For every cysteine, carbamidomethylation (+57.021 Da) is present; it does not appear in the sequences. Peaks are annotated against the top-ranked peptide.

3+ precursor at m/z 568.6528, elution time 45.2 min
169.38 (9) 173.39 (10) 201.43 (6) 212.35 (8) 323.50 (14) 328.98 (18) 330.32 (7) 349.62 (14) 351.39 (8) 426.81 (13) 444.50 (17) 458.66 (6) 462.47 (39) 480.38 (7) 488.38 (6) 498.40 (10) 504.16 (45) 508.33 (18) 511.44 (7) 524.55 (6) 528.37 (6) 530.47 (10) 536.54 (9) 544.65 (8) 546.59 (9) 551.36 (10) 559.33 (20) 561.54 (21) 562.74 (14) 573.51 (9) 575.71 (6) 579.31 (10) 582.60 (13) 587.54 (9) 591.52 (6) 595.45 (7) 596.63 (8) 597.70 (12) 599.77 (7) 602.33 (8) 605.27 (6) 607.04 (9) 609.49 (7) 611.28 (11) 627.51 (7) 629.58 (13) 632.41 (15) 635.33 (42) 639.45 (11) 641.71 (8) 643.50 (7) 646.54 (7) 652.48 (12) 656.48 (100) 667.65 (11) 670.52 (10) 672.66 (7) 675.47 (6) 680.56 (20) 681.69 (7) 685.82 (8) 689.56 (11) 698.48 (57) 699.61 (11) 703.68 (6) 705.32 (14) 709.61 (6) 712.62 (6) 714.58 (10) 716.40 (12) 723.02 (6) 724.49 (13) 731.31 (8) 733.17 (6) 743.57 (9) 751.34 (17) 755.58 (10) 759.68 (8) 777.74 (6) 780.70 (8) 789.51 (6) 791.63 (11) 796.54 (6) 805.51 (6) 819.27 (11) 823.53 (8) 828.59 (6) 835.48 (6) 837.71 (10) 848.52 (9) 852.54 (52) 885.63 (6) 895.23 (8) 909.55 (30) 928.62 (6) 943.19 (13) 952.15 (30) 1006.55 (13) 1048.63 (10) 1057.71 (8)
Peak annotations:
y_4 444.50
y_5 +D 559.33
y_6 +P 656.48
y_6 2+ 328.98
y_7 +V 755.58
y_9 +GP 909.55
y_10 +P 1006.55
y_10 2+ 504.16
b_7 627.51
b_8 +A 698.48
b_12 1048.63
b_13 2+ +P 573.51
y_6-NH3 639.45
b_7-H2O 609.49
b_10 2+ or y_8 2+ 426.81
b_6 or y_11-H2O 2+ 530.47
y_8 or b_10 852.54
b_8 isotope 699.61
Match: SLGKGSPAPGPVPDGVIR
ID confidence: firm
Modified residues: none
Calculated mass: 1702.9366 Da
Matched intensity: 35%
Cleavages seen: 7 of 17
Species: Pogona vitticeps
Neutral mass: 1702.937 Da

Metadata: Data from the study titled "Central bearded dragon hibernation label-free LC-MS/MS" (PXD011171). The specimen is from Pogona vitticeps. Proteins were digested with trypsin. The mass spectrometer used for acquisition was Orbitrap Fusion Lumos. Low-resolution MS/MS; allow 0.5 m/z on fragment masses.